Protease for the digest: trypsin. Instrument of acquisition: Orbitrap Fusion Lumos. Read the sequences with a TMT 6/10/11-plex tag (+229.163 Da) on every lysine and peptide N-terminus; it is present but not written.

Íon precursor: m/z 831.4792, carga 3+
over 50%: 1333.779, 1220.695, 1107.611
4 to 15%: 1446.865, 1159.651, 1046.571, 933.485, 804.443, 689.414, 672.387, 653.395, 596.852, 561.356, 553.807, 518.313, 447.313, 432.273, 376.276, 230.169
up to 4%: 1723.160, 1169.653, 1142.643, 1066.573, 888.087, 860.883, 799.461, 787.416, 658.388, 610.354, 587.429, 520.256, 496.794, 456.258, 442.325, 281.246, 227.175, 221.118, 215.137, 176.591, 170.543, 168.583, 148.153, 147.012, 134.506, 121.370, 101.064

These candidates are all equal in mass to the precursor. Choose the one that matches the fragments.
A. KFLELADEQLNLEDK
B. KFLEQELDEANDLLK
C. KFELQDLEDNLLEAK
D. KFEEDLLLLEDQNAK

Option D. Matched b and y ions per candidate: 2 for A, 2 for B, 5 for C and 15 for D.

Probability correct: 99%
What each peak is: 1107.611 [b5] | 1220.695 [b6] | 1333.779 [b7] | 230.169 [cleaved tag] | 933.485 [y6] | 1446.865 [b8] | 376.276 [y1] | 447.313 [y2] | 1046.571 [y7] | 689.414 [y4] | 804.443 [y5] | 561.356 [y3] | 1159.651 [y8] | 672.387 [y4-NH3] | 432.273 [b3^2] | 496.794 [b4^2] | 227.175 [int. LL] | 787.416 [y5-NH3] | 658.388 [b7-H2O^2] | 587.429 [b1]